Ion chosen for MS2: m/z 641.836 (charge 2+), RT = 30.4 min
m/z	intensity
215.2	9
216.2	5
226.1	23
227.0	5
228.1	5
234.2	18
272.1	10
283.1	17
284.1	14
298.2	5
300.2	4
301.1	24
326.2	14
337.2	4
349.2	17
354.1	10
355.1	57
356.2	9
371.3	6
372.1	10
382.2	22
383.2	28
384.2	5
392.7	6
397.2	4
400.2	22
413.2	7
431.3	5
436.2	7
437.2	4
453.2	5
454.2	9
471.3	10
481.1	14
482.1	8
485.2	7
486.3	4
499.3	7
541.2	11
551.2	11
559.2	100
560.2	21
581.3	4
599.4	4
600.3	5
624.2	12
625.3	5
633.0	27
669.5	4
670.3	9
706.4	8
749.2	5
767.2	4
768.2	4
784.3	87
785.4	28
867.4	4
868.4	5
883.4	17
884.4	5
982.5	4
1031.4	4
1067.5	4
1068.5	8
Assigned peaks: 234.2: y2 +SK | 349.2: y3 +D | 559.2: y5 +PL | 784.3: y7 +PQ | 392.7: y7++ | 883.4: y8 +V | 982.5: y9 +V | 301.1: b3 +QGD | 400.2: b4 +V | 499.3: b5 +V | 669.5: y6-H2O | 283.1: b3-H2O | 382.2: b4-H2O | 383.2: b4-NH3 | 706.4: b7-H2O | 372.1: a4 | 471.3: a5 | 633.0: p-H2O++ | 384.2: b4-NH3 13C | 560.2: y5 13C | 785.4: y7 13C | 884.4: y8 13C
Candidate: QGDVVPQPLDSK, 0.99
Formula: C55H91N15O20; Matched intensity: 58%; Bond coverage: 6 of 11; Precursor neutral mass: 1281.657 Da; Order not shown by the fragments: Q1-D3, P6-Q7, P8-L9, S11-K12

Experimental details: Organism of origin: Bacillus subtilis subsp. subtilis NCIB 3610 = ATCC 6051 = DSM 10. Sample details: strain: NCIB 3610; material: pellicle biofilm cells; time: 28 h. The protease here was trypsin. Fragmentation by HCD. MS2 resolution: low (0.5 m/z tolerance).